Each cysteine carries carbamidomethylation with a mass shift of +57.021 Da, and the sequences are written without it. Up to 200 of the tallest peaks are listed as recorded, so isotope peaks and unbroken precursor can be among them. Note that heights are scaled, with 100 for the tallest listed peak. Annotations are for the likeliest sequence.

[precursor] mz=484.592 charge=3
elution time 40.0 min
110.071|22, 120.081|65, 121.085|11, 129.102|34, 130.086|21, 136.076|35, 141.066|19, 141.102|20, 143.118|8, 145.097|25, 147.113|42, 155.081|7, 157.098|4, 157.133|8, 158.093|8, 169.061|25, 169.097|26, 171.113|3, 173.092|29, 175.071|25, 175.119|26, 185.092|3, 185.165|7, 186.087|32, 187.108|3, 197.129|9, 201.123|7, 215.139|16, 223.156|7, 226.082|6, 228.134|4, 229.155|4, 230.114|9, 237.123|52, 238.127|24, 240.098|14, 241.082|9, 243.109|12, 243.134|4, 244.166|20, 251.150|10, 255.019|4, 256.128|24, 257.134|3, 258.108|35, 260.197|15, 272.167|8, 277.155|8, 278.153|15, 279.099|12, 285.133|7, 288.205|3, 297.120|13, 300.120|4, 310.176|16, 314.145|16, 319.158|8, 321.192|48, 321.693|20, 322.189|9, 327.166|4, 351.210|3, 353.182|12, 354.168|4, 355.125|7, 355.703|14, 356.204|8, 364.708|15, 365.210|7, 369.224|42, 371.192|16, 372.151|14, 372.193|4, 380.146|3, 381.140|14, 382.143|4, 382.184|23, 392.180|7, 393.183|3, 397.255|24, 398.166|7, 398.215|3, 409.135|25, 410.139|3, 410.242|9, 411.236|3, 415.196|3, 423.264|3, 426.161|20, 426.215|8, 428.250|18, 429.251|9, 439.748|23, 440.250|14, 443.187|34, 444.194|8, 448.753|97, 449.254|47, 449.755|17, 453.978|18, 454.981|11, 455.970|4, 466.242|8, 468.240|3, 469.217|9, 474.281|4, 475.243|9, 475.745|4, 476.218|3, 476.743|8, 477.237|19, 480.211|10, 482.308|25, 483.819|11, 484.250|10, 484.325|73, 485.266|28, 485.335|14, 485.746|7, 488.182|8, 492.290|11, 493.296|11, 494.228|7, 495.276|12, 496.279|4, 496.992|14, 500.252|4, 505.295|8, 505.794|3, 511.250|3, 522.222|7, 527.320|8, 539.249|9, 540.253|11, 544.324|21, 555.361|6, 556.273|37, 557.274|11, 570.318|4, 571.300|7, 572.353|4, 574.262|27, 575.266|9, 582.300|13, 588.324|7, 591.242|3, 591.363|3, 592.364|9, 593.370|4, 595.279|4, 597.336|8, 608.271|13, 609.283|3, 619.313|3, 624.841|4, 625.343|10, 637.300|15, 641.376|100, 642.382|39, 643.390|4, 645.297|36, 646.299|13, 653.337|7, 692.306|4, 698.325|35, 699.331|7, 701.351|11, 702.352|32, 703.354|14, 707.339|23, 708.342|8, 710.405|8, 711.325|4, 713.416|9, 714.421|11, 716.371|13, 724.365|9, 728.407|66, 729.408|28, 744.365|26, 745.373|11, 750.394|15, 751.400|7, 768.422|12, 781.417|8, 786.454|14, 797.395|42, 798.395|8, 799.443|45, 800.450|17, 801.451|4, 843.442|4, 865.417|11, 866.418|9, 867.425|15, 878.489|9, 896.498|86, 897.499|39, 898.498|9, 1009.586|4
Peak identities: 147.113 = y1 +K; 260.197 = y2 +I; 397.255 = y3 +H; 544.324 = y4 +F; 641.376 = y5 +P; 321.192 = y5(2+); 728.407 = y6 +S; 364.708 = y6(2+); 799.443 = y7 +A; 896.498 = y8 +P; 448.753 = y8(2+); 1009.586 = y9 +I; 505.295 = y9(2+); 186.087 = b2 +AN; 314.145 = b3 +Q; 443.187 = b4 +E; 556.273 = b5 +I; 724.365 = b7 +PA; 129.102 = y1-H2O; 130.086 = y1-NH3; 710.405 = y6-H2O; 355.703 = y6-H2O(2+); 878.489 = y8-H2O; 439.748 = y8-H2O(2+); 624.841 = y11-H2O(2+); 169.061 = b2-NH3; 297.120 = b3-NH3; 426.161 = b4-NH3; 539.249 = b5-NH3; 707.339 = b7-NH3; 158.093 = a2; 415.196 = a4; 141.102 = internal PA-CO; 157.098 = internal SP-CO; 169.097 = internal PA; 185.092 = internal SP; 215.139 = internal EI-CO; 223.156 = internal HI-CO; 230.114 = internal QE-CO; 240.098 = internal QE-H2O; 243.109 = internal NQ; 243.134 = internal EI; 251.150 = internal HI; 256.128 = internal PAS; 258.108 = internal QE; 285.133 = internal FH; 353.182 = internal PASP; 371.192 = internal QEI; 372.151 = internal NQE; 382.184 = internal PFH; 469.217 = internal SPFH; 500.252 = internal PASPF; 110.071 = immonium H; 120.081 = immonium F; 121.085 = immonium F iso1; 257.134 = internal PAS iso1; 321.693 = y5(2+) iso1; 356.204 = y6-H2O(2+) iso1; 365.210 = y6(2+) iso1; 372.193 = internal QEI iso1; 440.250 = y8-H2O(2+) iso1; 444.194 = b4 iso1; 449.254 = y8(2+) iso1; 449.755 = y8(2+) iso2; 505.794 = y9(2+) iso1; 557.274 = b5 iso1; 642.382 = y5 iso1; 643.390 = y5 iso2; 708.342 = b7-NH3 iso1; 729.408 = y6 iso1; 800.450 = y7 iso1; 801.451 = y7 iso2; 897.499 = y8 iso1; 898.498 = y8 iso2
Peptide: ANQEIPASPFHIK [very high, 99%]
Calculated mass: 1450.7569 Da
Intensity explained: 51%
Protein match: Filamin-C (FLNC, Q14315)
Residues: 848-860
Protein's organism: Homo sapiens
Residues the ladder does not order: A1-N2

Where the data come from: The biological material was derived from Homo sapiens. For these spectra the fragmentation method was HCD.